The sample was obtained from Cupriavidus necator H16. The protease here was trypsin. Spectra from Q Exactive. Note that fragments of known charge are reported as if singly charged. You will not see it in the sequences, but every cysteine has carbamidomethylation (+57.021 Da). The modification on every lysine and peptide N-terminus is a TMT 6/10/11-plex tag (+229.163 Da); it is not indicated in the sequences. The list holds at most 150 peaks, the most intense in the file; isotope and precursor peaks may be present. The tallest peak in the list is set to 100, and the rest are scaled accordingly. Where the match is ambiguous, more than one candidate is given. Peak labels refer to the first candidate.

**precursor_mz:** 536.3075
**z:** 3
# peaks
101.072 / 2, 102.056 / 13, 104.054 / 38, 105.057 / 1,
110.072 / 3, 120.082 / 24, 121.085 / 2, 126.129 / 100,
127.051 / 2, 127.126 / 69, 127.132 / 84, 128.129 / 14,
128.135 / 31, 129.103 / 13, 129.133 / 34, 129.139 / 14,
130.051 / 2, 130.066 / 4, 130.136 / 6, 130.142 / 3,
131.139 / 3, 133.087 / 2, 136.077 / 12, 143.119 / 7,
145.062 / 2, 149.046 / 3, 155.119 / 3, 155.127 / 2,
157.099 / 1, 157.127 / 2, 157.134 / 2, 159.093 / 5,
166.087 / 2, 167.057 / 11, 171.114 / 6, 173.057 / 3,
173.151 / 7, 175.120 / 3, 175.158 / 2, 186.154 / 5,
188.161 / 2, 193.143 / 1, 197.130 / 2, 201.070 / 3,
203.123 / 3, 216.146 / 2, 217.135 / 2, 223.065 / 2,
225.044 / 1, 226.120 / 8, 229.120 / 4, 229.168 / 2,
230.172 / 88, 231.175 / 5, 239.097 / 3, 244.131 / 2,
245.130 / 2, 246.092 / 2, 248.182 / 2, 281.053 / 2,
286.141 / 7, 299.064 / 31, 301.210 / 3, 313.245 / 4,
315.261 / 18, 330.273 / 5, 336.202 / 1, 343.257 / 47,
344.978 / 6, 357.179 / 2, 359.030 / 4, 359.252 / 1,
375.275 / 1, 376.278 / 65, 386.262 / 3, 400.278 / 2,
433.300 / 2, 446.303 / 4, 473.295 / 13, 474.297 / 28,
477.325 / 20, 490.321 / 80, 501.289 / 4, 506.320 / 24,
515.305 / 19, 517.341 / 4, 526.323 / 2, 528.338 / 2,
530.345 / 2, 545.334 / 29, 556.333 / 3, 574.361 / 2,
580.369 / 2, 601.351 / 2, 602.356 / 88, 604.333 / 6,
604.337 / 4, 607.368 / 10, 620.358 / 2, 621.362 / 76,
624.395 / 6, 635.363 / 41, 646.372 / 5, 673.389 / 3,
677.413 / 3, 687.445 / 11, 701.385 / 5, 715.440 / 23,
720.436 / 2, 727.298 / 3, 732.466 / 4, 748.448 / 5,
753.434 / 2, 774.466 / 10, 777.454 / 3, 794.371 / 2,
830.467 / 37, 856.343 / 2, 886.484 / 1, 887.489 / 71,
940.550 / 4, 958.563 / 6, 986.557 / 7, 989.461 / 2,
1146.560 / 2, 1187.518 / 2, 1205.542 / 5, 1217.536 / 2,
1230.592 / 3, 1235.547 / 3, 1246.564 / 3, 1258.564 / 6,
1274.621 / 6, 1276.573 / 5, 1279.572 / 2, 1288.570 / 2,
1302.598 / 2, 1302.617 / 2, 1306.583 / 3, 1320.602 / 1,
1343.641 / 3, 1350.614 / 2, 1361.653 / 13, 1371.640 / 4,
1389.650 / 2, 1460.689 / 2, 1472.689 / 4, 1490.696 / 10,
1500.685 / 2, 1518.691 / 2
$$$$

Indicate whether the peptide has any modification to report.
None to report.

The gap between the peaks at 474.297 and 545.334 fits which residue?
Difference 71.037, in line with alanine (A) (residue mass 71.037).

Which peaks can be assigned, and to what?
[(376.278, "y1 +K"), (490.321, "y2 +N"), (621.362, "y3 +M"), (720.436, "y4 +V"), (777.454, "y5 +G"), (343.257, "b1 +L"), (474.297, "b2 +M"), (545.334, "b3 +A"), (602.356, "b4 +G"), (715.440, "b5 +L"), (830.467, "b6 +D"), (887.489, "b7 +G"), (986.557, "b8 +V"), (359.252, "y1-NH3"), (473.295, "y2-NH3"), (604.333, "y3-NH3"), (315.261, "a1"), (446.303, "a2"), (517.341, "a3"), (574.361, "a4"), (687.445, "a5"), (958.563, "a8"), (129.103, "GV-CO internal"), (143.119, "GL-CO internal"), (145.062, "DG-CO internal"), (157.099, "GV internal"), (171.114, "GL internal"), (173.057, "DG internal"), (229.120, "LD internal"), (246.092, "MN internal"), (286.141, "GLD internal"), (357.179, "AGLD internal"), (104.054, "Imm-M"), (230.172, "cleaved tag"), (126.129, "reporter"), (127.126, "reporter"), (127.132, "reporter"), (128.129, "reporter"), (128.135, "reporter"), (129.133, "reporter"), (129.139, "reporter"), (130.136, "reporter"), (130.142, "reporter"), (131.139, "reporter"), (105.057, "Imm-M M+1"), (231.175, "cleaved tag M+1")]

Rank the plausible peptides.
LMAGLDGVMNK
Conf.: 99%

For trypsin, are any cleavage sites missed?
No, none.